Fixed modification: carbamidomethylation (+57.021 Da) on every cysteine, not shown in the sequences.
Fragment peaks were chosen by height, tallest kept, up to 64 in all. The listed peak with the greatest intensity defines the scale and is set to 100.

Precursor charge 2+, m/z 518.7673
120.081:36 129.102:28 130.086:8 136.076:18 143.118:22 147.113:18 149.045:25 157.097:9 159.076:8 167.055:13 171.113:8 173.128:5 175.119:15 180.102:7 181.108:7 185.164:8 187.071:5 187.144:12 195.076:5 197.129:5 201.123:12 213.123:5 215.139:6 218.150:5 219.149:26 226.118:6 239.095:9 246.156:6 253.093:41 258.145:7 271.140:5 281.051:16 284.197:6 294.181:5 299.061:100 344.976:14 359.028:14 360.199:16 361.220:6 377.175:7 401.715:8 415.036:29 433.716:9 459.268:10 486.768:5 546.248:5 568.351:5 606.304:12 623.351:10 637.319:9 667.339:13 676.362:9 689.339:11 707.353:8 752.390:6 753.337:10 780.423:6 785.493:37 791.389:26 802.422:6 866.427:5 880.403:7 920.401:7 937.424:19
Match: GLLM(ox)M(ox)VGQR (90%)
Formula: C42H77N13O13S2; Theoretical neutral mass: 1035.5205 Da; Precursor mass error: -0.5 ppm; Matched intensity: 17%; Bonds covered: 6 of 8; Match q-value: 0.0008; Order not fixed by the main ion series: G1-L2, G7-Q8
Fragment ions: a2 143.118 | b2 171.113 | y1 175.119 | b3 284.197 | y3 360.199 | y6++ 377.175 | y7-CH4SO++ 401.715 | y7++ 433.716 | y4 459.268 | precursor-CH4SO++ 486.768 | y5 606.304 | y6-CH4SO 689.339 | y6 753.337 | y7-CH4SO 802.422 | y7 866.427

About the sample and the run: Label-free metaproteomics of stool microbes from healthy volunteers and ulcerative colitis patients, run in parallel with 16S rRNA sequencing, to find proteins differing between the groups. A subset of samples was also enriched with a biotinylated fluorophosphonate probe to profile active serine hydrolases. The sample: organism: human gut microbiota; material: fecal microbes (stool). Cleaved with trypsin. Fragment spectra were generated by HCD and measured on Orbitrap Fusion.